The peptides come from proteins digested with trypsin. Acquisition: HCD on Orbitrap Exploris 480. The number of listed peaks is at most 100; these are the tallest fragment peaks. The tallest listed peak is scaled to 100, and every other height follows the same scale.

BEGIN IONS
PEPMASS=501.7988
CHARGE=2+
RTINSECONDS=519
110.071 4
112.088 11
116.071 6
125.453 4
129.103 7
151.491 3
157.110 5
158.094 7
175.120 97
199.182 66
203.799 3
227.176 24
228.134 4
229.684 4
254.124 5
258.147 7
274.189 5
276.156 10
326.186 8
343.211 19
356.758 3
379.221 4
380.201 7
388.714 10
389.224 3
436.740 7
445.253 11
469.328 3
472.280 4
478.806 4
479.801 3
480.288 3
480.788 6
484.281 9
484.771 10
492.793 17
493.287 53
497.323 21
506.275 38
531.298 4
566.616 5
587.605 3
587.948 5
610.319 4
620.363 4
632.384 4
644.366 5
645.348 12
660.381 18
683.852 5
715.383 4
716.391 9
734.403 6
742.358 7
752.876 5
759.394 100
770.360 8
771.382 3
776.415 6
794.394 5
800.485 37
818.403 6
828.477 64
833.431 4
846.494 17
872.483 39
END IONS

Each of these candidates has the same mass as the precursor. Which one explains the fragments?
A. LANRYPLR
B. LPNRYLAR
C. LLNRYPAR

C = LLNRYPAR. Matching the b and y ions to the spectrum gives 4 for A, 4 for B and 11 for C.

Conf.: near certain
Ion assignments: {"immonium R-NH3": 112.088, "y1-H2O": 157.110, "y1-NH3": 158.094, "y1": 175.120, "a2": 199.182, "b2": 227.176, "internal LN": 228.134, "y3-NH3": 326.186, "y3": 343.211, "b6^2": 379.221, "y6-NH3^2": 380.201, "y6^2": 388.714, "y7-NH3^2": 436.740, "y7^2": 445.253, "a4": 469.328, "p-H2O^2": 492.793, "p-NH3^2": 493.287, "b4": 497.323, "y4": 506.275, "y5-NH3": 645.348, "b5": 660.381, "y6-NH3": 759.394, "y6": 776.415, "a7": 800.485, "b7": 828.477, "y7-NH3": 872.483}